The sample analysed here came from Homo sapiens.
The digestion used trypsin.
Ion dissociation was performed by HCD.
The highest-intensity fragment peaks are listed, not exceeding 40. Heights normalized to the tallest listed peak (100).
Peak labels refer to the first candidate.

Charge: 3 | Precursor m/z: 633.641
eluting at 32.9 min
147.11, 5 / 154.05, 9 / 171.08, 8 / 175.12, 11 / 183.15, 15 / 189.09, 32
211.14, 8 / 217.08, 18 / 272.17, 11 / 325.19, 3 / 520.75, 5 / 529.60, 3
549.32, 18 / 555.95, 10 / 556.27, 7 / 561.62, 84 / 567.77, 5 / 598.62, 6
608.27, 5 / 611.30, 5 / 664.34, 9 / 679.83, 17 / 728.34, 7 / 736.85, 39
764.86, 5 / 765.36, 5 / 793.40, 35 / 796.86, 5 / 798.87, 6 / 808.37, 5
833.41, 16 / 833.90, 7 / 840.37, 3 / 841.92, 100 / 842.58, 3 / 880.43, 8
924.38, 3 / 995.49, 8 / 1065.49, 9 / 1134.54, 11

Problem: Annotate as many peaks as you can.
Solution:
  175.12 y1
  549.32 y4
  664.34 y5
  880.43 y7
  1065.49 y9
  611.30 y10(2+)
  679.83 y11(2+)
  736.85 y12(2+)
  841.92 y14(2+)
  561.62 y14(3+)
  217.08 b2
  728.34 y12-NH3(2+)
  833.41 y14-NH3(2+)
  189.09 a2
  183.15 internal PL-CO
  211.14 internal PL
  325.19 internal PLN

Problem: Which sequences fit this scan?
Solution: SEPLNHRGQSEDNFLR [0.99]